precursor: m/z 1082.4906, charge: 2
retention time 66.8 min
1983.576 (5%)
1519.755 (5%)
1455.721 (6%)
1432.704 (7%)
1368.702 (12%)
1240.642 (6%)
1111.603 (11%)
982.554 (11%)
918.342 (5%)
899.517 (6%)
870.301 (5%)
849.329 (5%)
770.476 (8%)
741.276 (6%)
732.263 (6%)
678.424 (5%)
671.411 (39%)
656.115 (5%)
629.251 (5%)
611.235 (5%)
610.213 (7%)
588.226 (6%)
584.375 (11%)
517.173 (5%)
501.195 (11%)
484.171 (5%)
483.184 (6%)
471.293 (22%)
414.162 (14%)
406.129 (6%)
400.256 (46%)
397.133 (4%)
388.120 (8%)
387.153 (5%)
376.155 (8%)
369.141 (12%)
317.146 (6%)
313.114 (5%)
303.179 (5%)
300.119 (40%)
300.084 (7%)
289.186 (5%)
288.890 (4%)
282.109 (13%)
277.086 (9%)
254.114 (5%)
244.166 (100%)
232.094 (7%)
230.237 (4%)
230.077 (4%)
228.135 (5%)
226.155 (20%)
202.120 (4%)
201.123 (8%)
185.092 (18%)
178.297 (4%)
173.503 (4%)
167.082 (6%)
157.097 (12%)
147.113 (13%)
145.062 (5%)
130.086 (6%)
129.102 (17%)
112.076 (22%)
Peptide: SGSPSDNSGAEEM(+15.99)EVSLAK(+27.99)PK
Assignment confidence: high, 90%
Modifications: oxidation on M13 and formylation on K19 | Chemical formula: C87H142N24O38S | Error: +1.3 ppm | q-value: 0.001 | Measured neutral mass: 2162.967 Da
Assignments:
244.166 y2
400.256 y3
300.119 internal PSD
671.411 y6
471.293 y4
226.155 y2-H2O
129.102 y1-H2O
414.162 internal PSDN
282.109 internal PSD-H2O
147.113 y1
1368.702 y13-CH4SO
501.195 internal PSDNS
584.375 y5
1111.603 y10-CH4SO
982.554 y9-CH4SO
770.476 y7
376.155 internal M(+15.99)EV
388.120 internal EEM(+15.99)-H2O
232.094 b3
1432.704 y13
130.086 y1-NH3
899.517 y8
406.129 internal EEM(+15.99)
1240.642 y11-CH4SO
387.153 internal SPSD
1519.755 y14
145.062 b2

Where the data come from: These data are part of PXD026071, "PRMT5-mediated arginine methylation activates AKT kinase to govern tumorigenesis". In terms of species, the sample is from Homo sapiens. HA-AKT1 immunoprecipitated from transfected HEK293T cells, SDS-PAGE band excised, trypsin digested; EASY nLC 1200, C18 50 cm column, 180 min gradient; Orbitrap Fusion Lumos DDA with HCD; MaxQuant search. The sample: strain: HEK293T; material: cells; genotype: HA-AKT1 overexpression; time: 48 h post transfection; extract: HA immunoprecipitation, AKT1 gel band. Digestion protease: trypsin. The measurements used Orbitrap Fusion Lumos as the mass spectrometer and HCD for fragmentation.